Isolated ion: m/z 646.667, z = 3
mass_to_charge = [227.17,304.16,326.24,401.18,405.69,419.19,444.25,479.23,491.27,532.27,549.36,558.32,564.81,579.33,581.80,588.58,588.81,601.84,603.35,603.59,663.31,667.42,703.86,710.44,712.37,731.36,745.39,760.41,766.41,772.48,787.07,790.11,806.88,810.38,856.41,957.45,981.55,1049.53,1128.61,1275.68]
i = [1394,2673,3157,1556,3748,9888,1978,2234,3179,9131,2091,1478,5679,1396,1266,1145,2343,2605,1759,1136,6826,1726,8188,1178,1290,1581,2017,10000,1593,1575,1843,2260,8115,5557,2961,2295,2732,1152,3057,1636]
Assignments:
| m/z | ion |
|---|---|
| 227.17 | b2 |
| 304.16 | y2 |
| 326.24 | b3 |
| 401.18 | y3-H2O |
| 405.69 | y6++ |
| 419.19 | y3 |
| 479.23 | y7++ |
| 532.27 | y4 |
| 663.31 | y5 |
| 667.42 | b6 |
| 806.88 | y13++ |
| 810.38 | y6 |
| 856.41 | y14++ |
| 957.45 | y7 |
| 981.55 | b9 |
| 1128.61 | b10 |
| 1275.68 | b11 |
Assignment: ILVPMINEAFFMLDER, very strong, 99%
Molecular formula: C89H140N20O24S2
Monoisotopic mass: 1936.9791 Da
Intensity explained: 54%
Cleavages seen: 9 of 15
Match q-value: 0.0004

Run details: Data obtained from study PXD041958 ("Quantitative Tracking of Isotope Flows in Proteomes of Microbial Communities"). The study develops a proteomic stable isotope probing method that identifies and quantifies 15N incorporation into thousands of proteins from microbial community samples. It was validated with acid mine drainage biofilm standards of known 15N enrichment and then used to follow 15N flow from established into regrowing biofilms over time. These runs are repeat injections of one dynamic SIP sample at the first time point. The sample: organism: acid mine drainage microbial community; material: biofilm; time: time point 0; setting: laboratory bioreactor, 40 °C, aerobic. Proteins were digested with trypsin. Spectra were recorded on LTQ Orbitrap Velos using CID fragmentation.